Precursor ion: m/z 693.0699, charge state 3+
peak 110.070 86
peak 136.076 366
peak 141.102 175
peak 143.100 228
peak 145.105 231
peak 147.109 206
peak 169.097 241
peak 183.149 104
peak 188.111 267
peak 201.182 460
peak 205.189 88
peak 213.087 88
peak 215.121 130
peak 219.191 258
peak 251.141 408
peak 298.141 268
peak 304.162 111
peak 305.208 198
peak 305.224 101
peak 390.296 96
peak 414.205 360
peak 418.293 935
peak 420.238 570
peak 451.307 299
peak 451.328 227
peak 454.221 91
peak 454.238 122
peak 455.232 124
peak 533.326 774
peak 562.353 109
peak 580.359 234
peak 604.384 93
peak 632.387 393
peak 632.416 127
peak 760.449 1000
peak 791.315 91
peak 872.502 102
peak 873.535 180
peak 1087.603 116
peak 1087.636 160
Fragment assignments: 760.449 b4, 533.326 b2, 420.238 b1, 632.387 b3, 298.141 internal PAE, 580.359 y2, 873.535 b5, 1087.636 b7, 1087.603 y7-H2O, 562.353 y2-H2O
Call: (+304.21)-DLVQIVDPAEIEK(+304.21) (prob. 0.99)
Calculated mass: 2076.1928 Da; Matched intensity: 37%; From protein: Glutamyl-tRNA(Gln) amidotransferase subunit B, chloroplastic/mitochondrial (GATB, A0A445DNI1); Observed mass: 2076.188 Da; Residues whose order the peaks leave open: V6-D7, P8-I11, E12-K13

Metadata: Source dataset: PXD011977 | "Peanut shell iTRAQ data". Taxon: Arachis hypogaea. The protease used was trypsin. The spectra were recorded on TripleTOF 5600.